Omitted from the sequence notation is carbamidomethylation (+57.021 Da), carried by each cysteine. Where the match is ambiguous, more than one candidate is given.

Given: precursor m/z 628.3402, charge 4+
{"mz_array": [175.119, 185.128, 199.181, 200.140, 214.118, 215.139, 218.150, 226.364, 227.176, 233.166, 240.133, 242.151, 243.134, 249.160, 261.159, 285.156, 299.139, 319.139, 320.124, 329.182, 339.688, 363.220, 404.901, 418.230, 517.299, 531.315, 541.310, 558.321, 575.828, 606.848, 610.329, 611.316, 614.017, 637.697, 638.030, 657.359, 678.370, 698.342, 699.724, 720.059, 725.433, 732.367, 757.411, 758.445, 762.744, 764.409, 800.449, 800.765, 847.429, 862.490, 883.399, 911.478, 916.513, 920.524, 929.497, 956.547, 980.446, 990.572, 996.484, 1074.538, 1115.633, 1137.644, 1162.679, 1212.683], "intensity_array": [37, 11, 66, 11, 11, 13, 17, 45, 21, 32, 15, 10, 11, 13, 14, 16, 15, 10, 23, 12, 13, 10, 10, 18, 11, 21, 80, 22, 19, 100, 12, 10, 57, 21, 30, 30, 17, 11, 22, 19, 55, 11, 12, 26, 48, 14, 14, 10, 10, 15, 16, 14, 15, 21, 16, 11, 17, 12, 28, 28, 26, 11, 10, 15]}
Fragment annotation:
175.119	y1
541.310	y5
678.370	y6
339.688	y6++
920.524	y16++
614.017	y16+++
637.697	y17+++
699.724	y18+++
285.156	b3
657.359	b17+++
214.118	y4-NH3++
638.030	y17+++ isotope
Leading candidate: GNLEWAPPRPQIIFNVHPAPTR
Confidence: 0.90
PTMs: none; Molecular formula: C116H176N34O29; Theoretical neutral mass: 2509.3342 Da; Error: -1.0 ppm; Intensity explained: 26%; Protein's organism: Homo sapiens; Observed mass: 2509.332 Da; Order not shown by the fragments: G1-L3, P7-V16, P18-T21

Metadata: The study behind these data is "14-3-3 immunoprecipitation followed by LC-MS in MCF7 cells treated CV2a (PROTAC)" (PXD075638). Source species: Homo sapiens. Recorded for this sample: strain: MCF7; material: cells; extract: pan-14-3-3 immunoprecipitation. For digestion, trypsin was used. Tandem mass spectra were obtained on Orbitrap Exploris 480 by means of HCD fragmentation.